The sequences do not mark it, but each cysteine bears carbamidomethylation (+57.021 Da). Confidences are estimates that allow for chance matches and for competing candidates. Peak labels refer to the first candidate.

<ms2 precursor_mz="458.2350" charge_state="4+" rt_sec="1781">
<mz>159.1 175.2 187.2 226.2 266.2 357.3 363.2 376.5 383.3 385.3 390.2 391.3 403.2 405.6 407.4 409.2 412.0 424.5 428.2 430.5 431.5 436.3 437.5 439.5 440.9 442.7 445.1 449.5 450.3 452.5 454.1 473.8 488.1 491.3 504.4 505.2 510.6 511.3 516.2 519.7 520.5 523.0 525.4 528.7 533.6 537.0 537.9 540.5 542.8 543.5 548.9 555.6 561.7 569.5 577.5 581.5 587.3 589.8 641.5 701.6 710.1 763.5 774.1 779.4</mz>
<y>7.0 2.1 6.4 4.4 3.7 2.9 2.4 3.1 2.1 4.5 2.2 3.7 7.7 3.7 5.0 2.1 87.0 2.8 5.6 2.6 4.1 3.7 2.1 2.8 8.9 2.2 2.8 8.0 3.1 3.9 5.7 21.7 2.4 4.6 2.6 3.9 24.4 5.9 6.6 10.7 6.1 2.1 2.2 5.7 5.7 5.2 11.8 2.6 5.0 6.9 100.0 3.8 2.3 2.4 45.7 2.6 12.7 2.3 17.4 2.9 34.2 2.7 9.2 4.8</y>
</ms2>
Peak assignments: y9^2 (577.5), y10^2 +K (641.5), y11^2 +H (710.1), y11^3 (473.8), b4 (412.0), y8-H2O^2 (519.7), b5 or y13^3 (548.9), b7 or y12^2 (774.1)
ID: ADPQHKPHRQMLSER
Assignment confidence: 0.99
Molecular formula: C76H124N28O23S
Cleavages seen: 3 of 14
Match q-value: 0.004
Protein: Atypical kinase COQ8A, mitochondrial (COQ8A, A0A6J0UWB3)
Taxon: Pogona vitticeps
Order taken from the database: A1-Q4, P7-R15

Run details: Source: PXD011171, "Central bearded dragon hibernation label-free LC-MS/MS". The sample was taken from Pogona vitticeps. Tissue homogenized in RIPA buffer with protease inhibitors, trypsin digestion, nanoLC C18 60 min gradient, Orbitrap Fusion Lumos positive DDA, HCD with ion-trap MS2, label-free quantification, Mascot search. Proteins were proteolysed with trypsin. Instrument of acquisition: Orbitrap Fusion Lumos. The fragment scans are low resolution (about ±0.5 m/z).